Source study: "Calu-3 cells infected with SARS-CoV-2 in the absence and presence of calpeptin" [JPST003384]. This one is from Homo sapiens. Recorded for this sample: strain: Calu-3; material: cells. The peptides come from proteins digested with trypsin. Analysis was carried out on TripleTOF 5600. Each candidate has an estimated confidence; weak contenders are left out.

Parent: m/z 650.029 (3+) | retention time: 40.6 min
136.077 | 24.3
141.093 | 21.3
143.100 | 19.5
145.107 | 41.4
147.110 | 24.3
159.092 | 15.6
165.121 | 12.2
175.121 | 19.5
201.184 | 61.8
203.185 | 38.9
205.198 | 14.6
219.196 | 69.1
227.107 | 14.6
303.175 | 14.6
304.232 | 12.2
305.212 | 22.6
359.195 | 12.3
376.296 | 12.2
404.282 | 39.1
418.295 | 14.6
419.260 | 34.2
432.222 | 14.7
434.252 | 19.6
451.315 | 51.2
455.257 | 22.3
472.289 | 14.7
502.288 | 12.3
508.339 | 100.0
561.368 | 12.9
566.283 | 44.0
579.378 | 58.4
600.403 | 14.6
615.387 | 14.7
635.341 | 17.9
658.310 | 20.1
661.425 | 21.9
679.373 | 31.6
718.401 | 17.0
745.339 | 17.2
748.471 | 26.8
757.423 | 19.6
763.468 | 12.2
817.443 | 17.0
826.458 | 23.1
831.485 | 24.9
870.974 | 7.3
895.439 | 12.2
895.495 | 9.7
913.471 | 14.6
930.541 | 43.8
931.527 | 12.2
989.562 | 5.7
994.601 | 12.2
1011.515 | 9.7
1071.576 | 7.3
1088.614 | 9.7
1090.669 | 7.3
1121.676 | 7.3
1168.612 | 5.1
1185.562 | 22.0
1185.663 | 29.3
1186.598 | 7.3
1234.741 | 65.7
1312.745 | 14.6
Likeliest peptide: (+304.21)-NM(+15.99)LFSGTNIAAGK(+304.21)
ID confidence: 99%
PTMs: an iTRAQ 8-plex tag on the N-terminus, oxidation on M2 and an iTRAQ 8-plex tag on K13
Molecular formula: C71[13C]14H142N22[15N]2O25S
Theoretical neutral mass: 1947.0709 Da
Order taken from the database: G6-A10
Matched peaks:
305.212,cleaved tag
419.260,b1
451.315,y1
502.288,b2-CH4SO
508.339,y2
561.368,y3-H2O
566.283,b2
579.378,y3
679.373,b3
826.458,b4
913.471,b5